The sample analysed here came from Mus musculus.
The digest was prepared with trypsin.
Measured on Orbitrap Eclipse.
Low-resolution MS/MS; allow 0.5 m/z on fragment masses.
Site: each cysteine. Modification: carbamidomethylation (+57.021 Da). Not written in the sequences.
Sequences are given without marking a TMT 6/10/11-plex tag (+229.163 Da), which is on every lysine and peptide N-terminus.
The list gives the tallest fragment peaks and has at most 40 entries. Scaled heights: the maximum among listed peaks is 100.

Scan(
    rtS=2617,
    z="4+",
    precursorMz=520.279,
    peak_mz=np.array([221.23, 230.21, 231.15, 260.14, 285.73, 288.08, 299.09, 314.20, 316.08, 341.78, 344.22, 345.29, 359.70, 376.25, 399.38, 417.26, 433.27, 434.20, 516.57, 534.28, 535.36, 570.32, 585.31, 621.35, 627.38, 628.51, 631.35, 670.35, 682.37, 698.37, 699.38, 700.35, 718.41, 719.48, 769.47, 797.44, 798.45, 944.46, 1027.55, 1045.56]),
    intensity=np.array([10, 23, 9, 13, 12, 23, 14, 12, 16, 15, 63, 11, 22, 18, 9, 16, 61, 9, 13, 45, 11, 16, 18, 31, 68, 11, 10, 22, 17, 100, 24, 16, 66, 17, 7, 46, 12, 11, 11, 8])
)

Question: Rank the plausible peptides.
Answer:
* NPEGAVFTWEPSTGK (very high, 99%)

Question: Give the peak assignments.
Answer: b2^2 at 221.23 | b4^2 at 314.20 | b1 at 344.22 | y5^2 at 359.70 | y1 at 376.25 | b6^2 at 399.38 | y2 at 433.27 | y2 13C at 434.20 | y3 at 534.28 | y3 13C at 535.36 | b3 at 570.32 | y4 at 621.35 | b4 at 627.38 | b4 13C at 628.51 | a5 at 670.35 | b5 at 698.37 | b5 13C at 699.38 | y5 at 718.41 | y5 13C at 719.48 | a6 at 769.47 | b6 at 797.44 | b6 13C at 798.45 | b7 at 944.46 | b8-H2O at 1027.55 | b8 at 1045.56

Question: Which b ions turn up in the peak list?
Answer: b1, b2, b3, b4, b5, b6, b7 and b8.

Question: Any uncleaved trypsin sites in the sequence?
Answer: No missed cleavages.